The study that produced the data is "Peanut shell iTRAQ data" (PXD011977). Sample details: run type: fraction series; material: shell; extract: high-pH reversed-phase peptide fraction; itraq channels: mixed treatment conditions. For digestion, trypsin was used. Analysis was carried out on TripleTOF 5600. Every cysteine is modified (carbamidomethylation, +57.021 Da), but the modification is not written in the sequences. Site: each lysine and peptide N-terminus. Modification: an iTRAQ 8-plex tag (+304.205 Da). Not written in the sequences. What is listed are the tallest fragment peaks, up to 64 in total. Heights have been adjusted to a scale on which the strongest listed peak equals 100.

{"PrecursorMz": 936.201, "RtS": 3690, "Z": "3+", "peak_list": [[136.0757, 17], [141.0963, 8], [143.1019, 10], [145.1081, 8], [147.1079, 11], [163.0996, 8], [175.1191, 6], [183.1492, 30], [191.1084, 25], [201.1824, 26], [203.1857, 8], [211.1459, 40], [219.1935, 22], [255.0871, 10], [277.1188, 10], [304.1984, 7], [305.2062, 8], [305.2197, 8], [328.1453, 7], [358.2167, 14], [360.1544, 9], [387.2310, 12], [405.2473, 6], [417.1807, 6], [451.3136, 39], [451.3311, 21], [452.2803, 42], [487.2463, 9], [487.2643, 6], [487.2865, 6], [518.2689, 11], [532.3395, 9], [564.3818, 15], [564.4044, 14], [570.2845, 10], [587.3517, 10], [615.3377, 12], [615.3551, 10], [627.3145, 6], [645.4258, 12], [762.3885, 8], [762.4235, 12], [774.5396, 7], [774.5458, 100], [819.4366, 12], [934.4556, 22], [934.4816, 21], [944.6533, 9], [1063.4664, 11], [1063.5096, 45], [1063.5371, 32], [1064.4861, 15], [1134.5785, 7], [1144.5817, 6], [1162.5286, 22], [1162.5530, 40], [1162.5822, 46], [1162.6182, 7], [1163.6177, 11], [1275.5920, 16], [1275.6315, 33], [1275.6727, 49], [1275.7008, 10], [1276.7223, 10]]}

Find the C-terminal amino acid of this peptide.
Lysine (K).

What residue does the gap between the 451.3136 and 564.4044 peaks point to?
Observed difference: 113.0908. Matching residue: leucine or isoleucine (L/I). Residue mass: 113.0841.

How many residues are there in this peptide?
The peptide has 19 residues.

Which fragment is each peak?
451.3136: y1 +K
564.4044: y2 +L
774.5396: y4 +PL
944.6533: y6 +GI
452.2803: b1 +F
615.3377: b2 +Y
762.4235: b3 +F
819.4366: b4 +G
934.4556: b5 +D
1063.5096: b6 +E
1162.5822: b7 +V
1275.6727: b8 +L
1144.5817: b7-18
587.3517: a2
1134.5785: a7
358.2167: internal-PLF
136.0757: immonium Y

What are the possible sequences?
FYFGDEVLPLFETGIPLLK
Confidence in the match: almost certain

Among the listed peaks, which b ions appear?
b1, b2, b3, b4, b5, b6, b7 and b8.

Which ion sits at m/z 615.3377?
The peak at m/z 615.3377 is assigned to b2, which represents the first 2 residues (FY), charge 1+.

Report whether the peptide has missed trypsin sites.
None were missed.